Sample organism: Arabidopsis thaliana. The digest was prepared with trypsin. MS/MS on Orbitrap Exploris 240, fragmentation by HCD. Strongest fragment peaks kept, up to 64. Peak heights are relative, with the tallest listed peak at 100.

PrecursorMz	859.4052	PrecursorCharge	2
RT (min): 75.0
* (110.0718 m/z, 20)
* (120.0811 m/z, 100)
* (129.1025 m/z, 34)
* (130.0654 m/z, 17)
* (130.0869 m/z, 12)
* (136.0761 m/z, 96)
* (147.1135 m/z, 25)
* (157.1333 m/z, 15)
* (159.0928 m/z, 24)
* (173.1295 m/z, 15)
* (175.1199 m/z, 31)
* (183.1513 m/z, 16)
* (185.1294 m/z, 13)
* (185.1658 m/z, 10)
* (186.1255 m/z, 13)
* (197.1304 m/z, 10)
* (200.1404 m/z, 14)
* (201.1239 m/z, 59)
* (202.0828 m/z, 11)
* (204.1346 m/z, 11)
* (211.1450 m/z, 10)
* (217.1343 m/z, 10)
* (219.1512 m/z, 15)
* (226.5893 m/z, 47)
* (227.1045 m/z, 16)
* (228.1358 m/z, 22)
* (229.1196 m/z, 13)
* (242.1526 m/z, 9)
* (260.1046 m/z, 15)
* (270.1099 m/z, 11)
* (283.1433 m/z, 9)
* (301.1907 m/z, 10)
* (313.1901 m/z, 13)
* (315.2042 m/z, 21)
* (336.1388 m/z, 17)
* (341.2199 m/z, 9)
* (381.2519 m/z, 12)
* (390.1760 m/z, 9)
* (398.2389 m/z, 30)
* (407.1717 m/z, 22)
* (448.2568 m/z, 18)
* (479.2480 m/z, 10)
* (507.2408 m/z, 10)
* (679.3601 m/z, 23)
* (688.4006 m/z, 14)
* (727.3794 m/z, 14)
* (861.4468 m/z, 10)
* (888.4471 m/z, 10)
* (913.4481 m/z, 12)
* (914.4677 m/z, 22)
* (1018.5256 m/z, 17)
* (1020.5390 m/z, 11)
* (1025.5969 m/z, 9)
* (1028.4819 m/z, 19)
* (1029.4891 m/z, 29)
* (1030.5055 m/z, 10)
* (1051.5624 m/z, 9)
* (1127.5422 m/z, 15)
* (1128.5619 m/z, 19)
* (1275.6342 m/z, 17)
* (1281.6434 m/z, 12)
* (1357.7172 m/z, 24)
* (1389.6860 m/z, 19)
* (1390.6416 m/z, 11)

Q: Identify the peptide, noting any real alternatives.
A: NSQNFVDWYEFLR
ID confidence: confident

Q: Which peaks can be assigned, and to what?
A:
- 120.08: imm. F
- 136.08: imm. Y
- 159.09: imm. W
- 175.12: y1
- 202.08: b2
- 390.18: internal QNF
- 727.38: y5
- 913.45: y6
- 1028.48: y7
- 1127.54: y8

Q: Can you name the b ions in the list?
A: b2.

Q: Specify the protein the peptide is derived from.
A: NAD(P)H-quinone oxidoreductase subunit 5, chloroplastic (ndhF, P56752), residues 592 to 604.

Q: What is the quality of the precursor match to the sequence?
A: By calculation the m/z is 859.4021, which means an error of +3.6 ppm.